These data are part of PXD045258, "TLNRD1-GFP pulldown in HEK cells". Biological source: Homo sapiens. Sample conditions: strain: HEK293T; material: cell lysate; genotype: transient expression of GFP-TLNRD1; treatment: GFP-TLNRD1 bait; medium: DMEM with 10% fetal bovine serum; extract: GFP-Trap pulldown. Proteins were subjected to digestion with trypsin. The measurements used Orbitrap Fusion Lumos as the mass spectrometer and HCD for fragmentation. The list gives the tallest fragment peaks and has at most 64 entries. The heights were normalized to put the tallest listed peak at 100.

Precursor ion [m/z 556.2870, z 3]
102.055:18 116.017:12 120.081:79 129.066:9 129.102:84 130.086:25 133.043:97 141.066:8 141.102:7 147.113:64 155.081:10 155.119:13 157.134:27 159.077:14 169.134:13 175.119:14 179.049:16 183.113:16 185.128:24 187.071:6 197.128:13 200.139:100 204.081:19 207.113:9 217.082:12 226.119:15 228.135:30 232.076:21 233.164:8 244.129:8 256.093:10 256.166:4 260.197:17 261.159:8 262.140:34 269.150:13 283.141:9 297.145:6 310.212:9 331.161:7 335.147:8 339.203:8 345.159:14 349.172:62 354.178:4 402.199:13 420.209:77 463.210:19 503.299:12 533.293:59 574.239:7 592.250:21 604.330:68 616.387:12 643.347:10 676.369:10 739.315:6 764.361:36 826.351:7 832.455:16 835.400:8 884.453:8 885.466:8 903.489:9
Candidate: NLKFLTDAC(+57.02)ALASDK
ID confidence: 99%
Modified residues: carbamidomethylation on C9 | Explained intensity: 76% | Cleavages seen: 11 of 14 | Protein match: Talin rod domain-containing protein 1 (TLNRD1, Q9H1K6) | Residues: 190-204 | Organism: Homo sapiens | Order taken from the database: N1-L2, K3-F4, T6-D7
Assignments:
102.055 18 none
116.017 12 none
120.081 79 imm. F
129.066 9 none
129.102 84 y1-H2O
130.086 25 y1-NH3
133.043 97 imm. C(cam)
141.066 8 int(AS-H2O)
141.102 7 none
147.113 64 y1
155.081 10 none
155.119 13 none
157.134 27 int(AL-CO)
159.077 14 int(AS)
169.134 13 none
175.119 14 none
179.049 16 none
183.113 16 none
185.128 24 int(AL)
187.071 6 int(DA)
197.128 13 none
200.139 100 a2
204.081 19 int(AC(+57.02)-CO)
207.113 9 none
217.082 12 int(TD)
226.119 15 none
228.135 30 b2
232.076 21 int(AC(+57.02))
233.164 8 int(FL-CO)
244.129 8 y2-H2O
256.093 10 none
256.166 4 int(ALA)
260.197 17 none
261.159 8 int(FL)
262.140 34 y2
269.150 13 none
283.141 9 none
297.145 6 none
310.212 9 none
331.161 7 y3-H2O
335.147 8 none
339.203 8 b3-NH3
345.159 14 int(C(+57.02)AL)
349.172 62 y3
354.178 4 none
402.199 13 y4-H2O
420.209 77 y4
463.210 19 none
503.299 12 b4
533.293 59 y5
574.239 7 none
592.250 21 none
604.330 68 y6
616.387 12 b5
643.347 10 none
676.369 10 none
739.315 6 none
764.361 36 y7
826.351 7 none
832.455 16 b7
835.400 8 y8
884.453 8 none
885.466 8 none
903.489 9 b8